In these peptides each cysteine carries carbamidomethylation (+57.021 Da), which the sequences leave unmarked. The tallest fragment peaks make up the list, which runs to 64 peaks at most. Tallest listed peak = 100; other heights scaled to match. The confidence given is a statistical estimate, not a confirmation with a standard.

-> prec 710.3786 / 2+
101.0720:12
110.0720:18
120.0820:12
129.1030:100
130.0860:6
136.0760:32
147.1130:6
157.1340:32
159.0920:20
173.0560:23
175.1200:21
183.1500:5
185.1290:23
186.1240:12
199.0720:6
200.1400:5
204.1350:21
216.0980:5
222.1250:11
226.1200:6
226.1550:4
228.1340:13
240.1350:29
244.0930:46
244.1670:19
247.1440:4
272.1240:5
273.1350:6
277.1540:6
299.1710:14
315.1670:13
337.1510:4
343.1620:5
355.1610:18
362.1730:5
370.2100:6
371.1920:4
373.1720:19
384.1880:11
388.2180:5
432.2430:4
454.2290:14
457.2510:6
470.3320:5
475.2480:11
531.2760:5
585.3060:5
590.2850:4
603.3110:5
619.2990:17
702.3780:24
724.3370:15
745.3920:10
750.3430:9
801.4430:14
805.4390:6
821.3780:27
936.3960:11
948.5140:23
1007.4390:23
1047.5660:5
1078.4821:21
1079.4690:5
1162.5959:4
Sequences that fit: {"EKDVFVVQSGSPK": 0.99}
Modified residues: none
Elemental formula: C63H102N16O21
Calculated mass: 1418.7405 Da
Error: +1.5 ppm
Intensity explained: 43%
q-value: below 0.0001
Protein match: Ribose-phosphate pyrophosphokinase 1 (NCU05254, Q7S889)
Protein's organism: Neurospora crassa
Neutral mass: 1418.743 Da
Stretches of unproven order: E1-K2, G10-S11
Assignments:
147.1130,y1
244.1670,y2
388.2180,y4
475.2480,y5
603.3110,y6
702.3780,y7
801.4430,y8
948.5140,y9
1047.5660,y10
1162.5959,y11
373.1720,b3
619.2990,b5
129.1030,y1-H2O
130.0860,y1-NH3
226.1550,y2-H2O
370.2100,y4-H2O
371.1920,y4-NH3
585.3060,y6-H2O
240.1350,b2-H2O
355.1610,b3-H2O
454.2290,b4-H2O
315.1670,internal VQS
362.1730,internal DVF
101.0720,imm. Q
120.0820,imm. F

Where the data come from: Source species: Neurospora crassa. Sample conditions: strain: FGSC 2489; genotype: wild type; medium: Vogel's salts, pre-grown on 2% sucrose; treatment: cellobiose; dose: 0.5%; time: 2 minute. Proteolysis was carried out with trypsin. Acquisition instrument: Q Exactive.